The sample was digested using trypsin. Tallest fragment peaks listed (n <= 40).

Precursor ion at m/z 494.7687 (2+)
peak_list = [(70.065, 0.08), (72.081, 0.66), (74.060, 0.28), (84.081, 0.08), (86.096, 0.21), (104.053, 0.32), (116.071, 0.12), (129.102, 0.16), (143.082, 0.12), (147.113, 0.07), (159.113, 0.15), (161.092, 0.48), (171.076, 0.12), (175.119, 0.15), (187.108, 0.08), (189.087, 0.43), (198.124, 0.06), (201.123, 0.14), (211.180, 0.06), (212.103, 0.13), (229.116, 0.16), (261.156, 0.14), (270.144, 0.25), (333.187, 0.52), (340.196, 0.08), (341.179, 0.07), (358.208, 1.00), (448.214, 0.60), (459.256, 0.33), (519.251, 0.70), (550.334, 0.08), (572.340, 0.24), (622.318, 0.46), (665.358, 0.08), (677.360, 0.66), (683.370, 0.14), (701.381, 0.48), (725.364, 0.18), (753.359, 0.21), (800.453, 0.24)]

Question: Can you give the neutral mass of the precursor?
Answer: Taking the proton mass 1.00728 off the m/z and then multiplying by 2 gives 987.523 Da.

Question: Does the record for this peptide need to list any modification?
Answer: No modification to report.

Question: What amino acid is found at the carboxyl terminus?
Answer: K (lysine).

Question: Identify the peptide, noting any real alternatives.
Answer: TSVEITPNK
Confidence in the match: 99%
Competing matches: nothing close

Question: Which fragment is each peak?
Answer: 147.113 = y1 +K; 261.156 = y2 +N; 358.208 = y3 +P; 459.256 = y4 +T; 572.340 = y5 +I; 701.381 = y6 +E; 800.453 = y7 +V; 189.087 = b2 +TS; 129.102 = y1-H2O; 340.196 = y3-H2O; 341.179 = y3-NH3; 683.370 = y6-H2O; 171.076 = b2-H2O; 270.144 = b3-H2O; 74.060 = a1; 161.092 = a2; 159.113 = int(SV-CO); 187.108 = int(SV); 201.123 = int(VE-CO); 212.103 = int(PN); 229.116 = int(VE); 70.065 = imm. P; 72.081 = imm. V; 84.081 = imm. K-NH3; 86.096 = imm. L/I

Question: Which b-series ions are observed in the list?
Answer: b2.

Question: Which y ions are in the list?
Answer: y1, y2, y3, y4, y5, y6 and y7.